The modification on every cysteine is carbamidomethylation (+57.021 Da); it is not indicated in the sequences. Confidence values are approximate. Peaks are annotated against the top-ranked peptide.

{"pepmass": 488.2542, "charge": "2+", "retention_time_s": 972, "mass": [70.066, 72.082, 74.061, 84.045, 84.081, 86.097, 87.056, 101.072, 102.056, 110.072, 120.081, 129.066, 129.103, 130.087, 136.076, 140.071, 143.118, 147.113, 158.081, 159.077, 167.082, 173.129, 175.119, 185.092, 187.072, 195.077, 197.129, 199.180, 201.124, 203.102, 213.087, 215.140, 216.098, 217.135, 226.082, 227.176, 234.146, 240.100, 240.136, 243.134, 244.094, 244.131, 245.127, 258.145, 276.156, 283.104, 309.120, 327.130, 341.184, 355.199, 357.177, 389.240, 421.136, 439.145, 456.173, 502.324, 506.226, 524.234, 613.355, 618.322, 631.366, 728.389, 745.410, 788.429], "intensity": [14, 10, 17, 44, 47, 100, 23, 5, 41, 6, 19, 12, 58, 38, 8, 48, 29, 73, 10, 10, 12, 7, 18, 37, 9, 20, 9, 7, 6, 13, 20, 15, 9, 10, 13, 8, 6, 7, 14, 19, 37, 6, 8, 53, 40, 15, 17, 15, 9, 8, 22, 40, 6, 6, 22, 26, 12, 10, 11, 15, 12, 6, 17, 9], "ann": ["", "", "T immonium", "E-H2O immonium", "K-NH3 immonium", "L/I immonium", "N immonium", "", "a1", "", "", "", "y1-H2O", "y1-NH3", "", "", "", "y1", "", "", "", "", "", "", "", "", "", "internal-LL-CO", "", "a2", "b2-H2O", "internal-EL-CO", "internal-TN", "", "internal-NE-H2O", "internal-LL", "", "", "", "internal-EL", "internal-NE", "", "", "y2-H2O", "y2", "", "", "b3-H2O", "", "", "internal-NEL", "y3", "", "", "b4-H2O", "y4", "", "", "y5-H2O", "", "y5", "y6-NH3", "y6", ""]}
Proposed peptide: ETNELLEK - confident
Monoisotopic mass: 974.4920 Da
Precursor error: +1.8 ppm
Protein match: Long-chain-fatty-acid--CoA ligase (PF3D7_0525100, Q8I3L4)
Protein's organism: Plasmodium falciparum
Order taken from the database: E1-T2

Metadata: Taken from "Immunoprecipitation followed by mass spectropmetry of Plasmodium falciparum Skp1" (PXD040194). Source organism: Plasmodium falciparum 3D7. Digestion was done with trypsin. Measured on Q Exactive HF (HCD).